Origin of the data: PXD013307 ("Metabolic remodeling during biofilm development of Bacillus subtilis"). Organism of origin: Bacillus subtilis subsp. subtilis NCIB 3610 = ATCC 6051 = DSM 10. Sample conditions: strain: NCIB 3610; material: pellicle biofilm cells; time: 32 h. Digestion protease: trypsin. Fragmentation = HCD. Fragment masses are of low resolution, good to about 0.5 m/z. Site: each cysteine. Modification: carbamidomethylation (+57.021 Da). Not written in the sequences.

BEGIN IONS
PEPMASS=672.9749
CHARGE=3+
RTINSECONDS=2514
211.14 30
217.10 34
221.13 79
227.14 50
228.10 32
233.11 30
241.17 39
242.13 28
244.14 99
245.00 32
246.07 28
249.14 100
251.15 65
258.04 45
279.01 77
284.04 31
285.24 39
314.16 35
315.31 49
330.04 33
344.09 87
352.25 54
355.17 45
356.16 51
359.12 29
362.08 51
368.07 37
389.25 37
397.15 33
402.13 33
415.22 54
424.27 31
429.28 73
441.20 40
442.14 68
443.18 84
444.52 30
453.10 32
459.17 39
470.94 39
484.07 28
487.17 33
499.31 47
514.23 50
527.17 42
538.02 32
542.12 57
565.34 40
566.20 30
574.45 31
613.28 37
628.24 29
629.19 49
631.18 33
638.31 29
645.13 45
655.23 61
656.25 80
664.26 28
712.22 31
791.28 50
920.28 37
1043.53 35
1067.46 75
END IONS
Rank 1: TFLPEQEEEDSFYSAPK (prob. 99%)
Mods: none
Elemental formula: C91H129N19O33
Mass error: +1.4 ppm
Matched intensity: 19%
Cleavages seen: 9 of 16
Source protein: Stage VI sporulation protein D (spoVID, P37963)
Residues: 419-435
Measured neutral mass: 2015.903 Da
Ions assigned: 249.14 = b2; 244.14 = y2; 221.13 = a2; 362.08 = b3; 315.31 = y3; 565.34 = y5; 459.17 = b4; 1043.53 = y9; 402.13 = y4; 712.22 = y6